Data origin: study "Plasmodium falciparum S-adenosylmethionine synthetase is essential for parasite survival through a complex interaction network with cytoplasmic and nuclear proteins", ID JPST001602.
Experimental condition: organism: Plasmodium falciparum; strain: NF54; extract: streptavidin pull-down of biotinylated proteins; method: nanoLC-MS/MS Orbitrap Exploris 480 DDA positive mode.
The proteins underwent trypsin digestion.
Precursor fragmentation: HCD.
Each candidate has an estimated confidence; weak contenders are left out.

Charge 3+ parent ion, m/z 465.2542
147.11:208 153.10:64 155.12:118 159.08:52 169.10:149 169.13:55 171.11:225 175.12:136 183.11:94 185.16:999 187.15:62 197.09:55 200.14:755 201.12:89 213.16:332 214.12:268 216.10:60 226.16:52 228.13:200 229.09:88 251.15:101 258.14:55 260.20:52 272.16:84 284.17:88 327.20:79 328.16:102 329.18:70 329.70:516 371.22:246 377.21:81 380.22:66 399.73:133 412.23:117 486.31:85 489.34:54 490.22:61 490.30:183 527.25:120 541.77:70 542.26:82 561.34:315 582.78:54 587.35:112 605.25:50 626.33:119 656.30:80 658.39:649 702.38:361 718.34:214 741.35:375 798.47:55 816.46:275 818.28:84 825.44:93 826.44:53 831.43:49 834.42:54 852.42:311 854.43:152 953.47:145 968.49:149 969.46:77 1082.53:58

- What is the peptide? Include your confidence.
  VLVNNIDVDHQK
Match confidence: 0.99

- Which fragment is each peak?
  185.16,a2
741.35,y6
213.16,b2
147.11,y1
854.43,y7
968.49,y8
527.25,y4
626.33,y5
412.23,y3
328.16,internal VNN
327.20,internal LVN
541.77,y9^2+
1082.53,y9
258.14,y2-17
582.78,y10-17^2+
Probably co-isolated: IGTPALTTR (2+), giving b2 171.11, y1 175.12, y3 377.21, y4 490.30, y5 561.34, y6 658.39, y8 816.46